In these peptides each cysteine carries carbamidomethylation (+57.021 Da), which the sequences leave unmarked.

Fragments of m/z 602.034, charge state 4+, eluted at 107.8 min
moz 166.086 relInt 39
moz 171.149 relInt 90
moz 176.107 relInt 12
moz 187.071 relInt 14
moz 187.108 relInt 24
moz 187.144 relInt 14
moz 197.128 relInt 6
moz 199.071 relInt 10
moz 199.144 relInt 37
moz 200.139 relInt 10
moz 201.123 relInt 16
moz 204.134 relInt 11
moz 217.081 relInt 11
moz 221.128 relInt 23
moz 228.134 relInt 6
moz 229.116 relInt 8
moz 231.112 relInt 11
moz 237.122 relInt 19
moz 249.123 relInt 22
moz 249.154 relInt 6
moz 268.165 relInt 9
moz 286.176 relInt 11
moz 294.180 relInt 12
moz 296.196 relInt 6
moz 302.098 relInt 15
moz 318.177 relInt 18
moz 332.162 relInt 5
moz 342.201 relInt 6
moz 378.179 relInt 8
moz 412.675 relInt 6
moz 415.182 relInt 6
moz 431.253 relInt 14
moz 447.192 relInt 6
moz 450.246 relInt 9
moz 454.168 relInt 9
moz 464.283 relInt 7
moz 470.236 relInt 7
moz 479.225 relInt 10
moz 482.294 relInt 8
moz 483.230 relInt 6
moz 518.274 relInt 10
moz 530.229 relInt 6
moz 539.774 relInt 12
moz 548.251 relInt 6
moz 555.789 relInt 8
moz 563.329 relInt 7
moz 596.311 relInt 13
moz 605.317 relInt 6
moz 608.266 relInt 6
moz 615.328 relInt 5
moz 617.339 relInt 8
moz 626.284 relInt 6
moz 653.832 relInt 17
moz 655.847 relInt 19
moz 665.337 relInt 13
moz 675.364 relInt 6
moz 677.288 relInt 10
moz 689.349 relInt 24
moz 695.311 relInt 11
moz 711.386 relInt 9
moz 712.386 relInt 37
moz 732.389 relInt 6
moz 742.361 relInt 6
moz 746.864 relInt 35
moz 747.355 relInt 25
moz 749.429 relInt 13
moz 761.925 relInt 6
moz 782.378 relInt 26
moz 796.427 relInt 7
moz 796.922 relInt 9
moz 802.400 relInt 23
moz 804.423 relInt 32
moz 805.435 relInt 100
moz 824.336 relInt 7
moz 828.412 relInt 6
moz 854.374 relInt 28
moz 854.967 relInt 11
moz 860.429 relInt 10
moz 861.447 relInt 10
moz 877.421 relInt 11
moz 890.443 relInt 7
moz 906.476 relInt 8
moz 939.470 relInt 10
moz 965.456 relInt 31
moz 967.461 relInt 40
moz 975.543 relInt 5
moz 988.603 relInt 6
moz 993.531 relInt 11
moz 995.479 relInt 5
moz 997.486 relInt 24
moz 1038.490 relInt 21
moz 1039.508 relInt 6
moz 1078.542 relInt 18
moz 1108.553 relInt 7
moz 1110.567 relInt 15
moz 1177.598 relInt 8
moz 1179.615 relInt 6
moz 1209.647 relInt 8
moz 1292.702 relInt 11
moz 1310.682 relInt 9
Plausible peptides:
  FTFTESEADADILYHFSHFK | 0.99
Formula: C113H153N25O34; Calculated mass: 2404.1012 Da; Matched intensity: 26%; Bond coverage: 13 of 19; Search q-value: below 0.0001; From protein: Tubulin tyrosine ligase-like family, member 12 (Ttll12, G3HXU0); Position in protein: 334-353; Taxon: Cricetulus griseus; Measured neutral mass: 2404.107 Da; Order not shown by the fragments: F1-T2, F3-E5, S6-E7, S17-H18, F19-K20
Fragment matches:
221.128,a2
231.112,b2-H2O
249.123,b2
294.180,y2
302.098,internal-DAD
342.201,internal-DIL
378.179,b3-H2O
415.182,internal-DADI
479.225,b4-H2O
483.230,y7^2
518.274,y4
539.774,y8^2
596.311,y9^2
608.266,b5-H2O
626.284,b5
653.832,y10^2
665.337,y5
689.349,y11^2
695.311,b6-H2O
746.864,y12^2
782.378,y13^2
802.400,y6
824.336,b7-H2O
965.456,y7
1078.542,y8

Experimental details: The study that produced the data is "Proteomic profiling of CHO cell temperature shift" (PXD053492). Species sampled: Cricetulus griseus. Experimental condition: strain: CHO-K1 (monoclonal antibody producing); material: cells; medium: SFM-II; treatment: temperature shift to 31 °C. The proteins were cleaved with trypsin. Fragment spectra were generated by HCD and measured on Orbitrap Eclipse.